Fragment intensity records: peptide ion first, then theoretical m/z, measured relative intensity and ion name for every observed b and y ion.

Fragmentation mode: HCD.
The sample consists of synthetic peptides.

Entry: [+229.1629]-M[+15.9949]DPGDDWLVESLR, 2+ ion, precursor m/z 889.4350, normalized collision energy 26
175.1190	12	y1
375.2350	18	y3
377.2056	10	b1
492.2325	100	b2
504.2776	4	y4
603.3461	2	y5
761.3337	20	b5
876.3607	22	b6
902.5094	33	y7
1017.5364	24	y8
1062.4399	2	b7
1175.5240	4	b8
1274.5924	4	b9
1286.6376	82	y11
1401.6644	6	y12
1403.6350	6	b10

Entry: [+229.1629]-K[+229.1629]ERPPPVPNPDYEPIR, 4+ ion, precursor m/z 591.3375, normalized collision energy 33
175.1190	14	y1
288.2030	1	y2
356.2306	5	b5+++
385.2558	25	y3
388.5815	29	b6+++
421.6044	43	b7+++
436.7896	5	b3++
445.2243	25	y7++
453.9553	15	b8+++
491.9696	39	b9+++
514.2984	9	y4
524.3205	4	b10+++
550.7722	3	y9++
562.6628	14	b11+++
582.3687	10	b6++
631.9029	100	b7++
677.3617	36	y5
680.4293	3	b8++
737.4507	43	b9++
792.3887	17	y6
843.4906	6	b11++
872.5718	3	b3
889.4414	41	y7
1003.4843	5	y8
1100.5371	5	y9

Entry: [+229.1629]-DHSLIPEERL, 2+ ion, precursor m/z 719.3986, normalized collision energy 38
132.1019	2	y1
288.2030	31	y2
345.1971	100	b1
398.2318	3	b5++
417.2456	78	y3
482.2561	32	b2
511.2794	1	b7++
546.2882	2	y4
547.3036	5	y9++
569.2881	47	b3
643.3409	53	y5
653.8513	23	b9++
682.3721	87	b4
756.4250	16	y6
795.4562	76	b5
869.5091	11	y7
956.5411	20	y8
1021.5516	13	b7
1093.6000	47	y9
1150.5941	6	b8

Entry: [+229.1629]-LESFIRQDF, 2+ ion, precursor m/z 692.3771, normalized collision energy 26
166.0863	2	y1
281.1132	2	y2
343.2543	7	b1
409.1718	2	y3
472.2969	10	b2
488.2949	13	b6++
552.3242	4	b7++
559.3289	2	b3
565.2729	2	y4
609.8376	100	b8++
706.3973	11	b4
819.4814	12	b5
825.4254	2	y6
912.4574	9	y7
1041.5000	9	y8

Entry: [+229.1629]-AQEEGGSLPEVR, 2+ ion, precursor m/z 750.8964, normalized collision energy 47
175.1190	96	y1
274.1874	100	y2
301.2073	56	b1
403.2299	2	y3
429.2659	31	b2
500.2827	18	y4
558.3085	22	b3
613.3668	4	y5
687.3511	11	b4
700.3988	1	y6
744.3726	8	b5
757.4203	2	y7
801.3940	16	b6
814.4418	9	y8
888.4260	17	b7
943.4843	4	y9
1001.5101	3	b8
1072.5270	2	y10

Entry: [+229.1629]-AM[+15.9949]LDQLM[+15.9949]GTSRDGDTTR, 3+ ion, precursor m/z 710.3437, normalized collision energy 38
175.1190	82	y1
276.1666	14	y2
301.2073	44	b1
377.2143	100	y3
410.6990	8	y7++
448.2427	15	b2
454.2150	15	y8++
492.2412	3	y4
504.7389	2	y9++
533.2496	9	y10++
549.2627	64	y5
561.3268	4	b3
664.2897	24	y6
676.3537	15	b4
804.4123	12	b5
820.3907	1	y7

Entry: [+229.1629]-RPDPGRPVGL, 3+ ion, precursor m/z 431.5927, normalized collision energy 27
189.1234	1	y2
299.6791	100	b3++
348.2136	1	y7++
695.4199	31	y7

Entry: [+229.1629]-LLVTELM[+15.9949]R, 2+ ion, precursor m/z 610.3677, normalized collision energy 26
175.1190	55	y1
322.1544	4	y2
343.2543	81	b1
435.2384	71	y3
456.3383	42	b2
555.4067	43	b3
564.2810	5	y4
656.4544	15	b4
665.3287	25	y5
764.3971	32	y6
785.4970	100	b5
877.4811	54	y7
898.5811	45	b6
1045.6165	28	b7

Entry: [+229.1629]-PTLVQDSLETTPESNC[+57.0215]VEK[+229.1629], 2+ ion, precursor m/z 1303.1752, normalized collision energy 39
376.2757	77	y1
428.2707	65	b2
505.3183	45	y2
541.3547	100	b3
604.3867	19	y3
640.4232	79	b4
764.4174	27	y4
768.4817	32	b5
878.4603	14	y5
883.5087	80	b6
965.4924	29	y6
970.5406	28	b7
1083.6248	14	b8
1094.5349	3	y7
1191.5876	66	y8
1212.6674	25	b9
1292.6354	11	y9
1313.7150	11	b10
1393.6831	9	y10
1414.7627	4	b11
1522.7257	6	y11
1722.8418	5	y13

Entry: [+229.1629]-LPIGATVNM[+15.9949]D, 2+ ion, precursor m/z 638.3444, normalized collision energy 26
281.0802	36	y2
343.2543	23	b1
395.1231	57	y3
494.1915	7	y4
553.3911	25	b3
595.2392	9	y5
610.4125	12	b4
681.4497	46	b5
723.2978	4	y7
782.4974	76	b6
881.5658	100	b7
933.4346	7	y9
995.6087	53	b8

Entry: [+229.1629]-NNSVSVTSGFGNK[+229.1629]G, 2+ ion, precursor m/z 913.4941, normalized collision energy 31
344.2131	42	b1
433.2972	25	y2
458.2561	43	b2
545.2881	72	b3
604.3616	50	y4
644.3565	72	b4
731.3885	51	b5
751.4300	21	y5
808.4515	43	y6
830.4570	57	b6
875.9780	67	b13++
895.4835	78	y7
931.5046	50	b7
996.5312	100	y8
1018.5367	18	b8
1075.5581	10	b9
1095.5996	35	y9
1182.6316	83	y10
1222.6266	17	b10
1279.6479	10	b11
1281.7001	19	y11
1368.7321	24	y12
1482.7750	12	y13

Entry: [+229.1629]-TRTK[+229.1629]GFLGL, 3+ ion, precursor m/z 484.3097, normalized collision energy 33
132.1019	60	y1
189.1234	100	y2
244.1631	15	b2++
294.6870	8	b3++
302.2074	12	y3
432.2812	15	y6++
482.8051	12	y7++
560.8557	18	y8++
575.3608	32	b6++
631.9029	27	b7++
660.4136	35	b8++
964.6029	10	y7

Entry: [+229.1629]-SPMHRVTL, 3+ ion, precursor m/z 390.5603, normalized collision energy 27
132.1019	23	y1
233.1496	13	y2
313.1927	45	y5++
317.2022	100	b1
341.6808	7	b4++
414.2550	6	b2
419.7314	65	b5++
427.2393	8	y7++
469.2656	24	b6++
488.3191	42	y4
519.7894	53	b7++
545.2955	51	b3
625.3780	97	y5
682.3544	2	b4
756.4185	8	y6
853.4713	2	y7

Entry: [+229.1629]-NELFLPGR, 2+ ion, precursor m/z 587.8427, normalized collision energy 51
175.1190	37	y1
232.1404	3	y2
329.1932	23	y3
344.2131	31	b1
442.2773	5	y4
473.2557	100	b2
586.3398	41	b3
589.3456	3	y5
702.4297	3	y6
733.4082	7	b4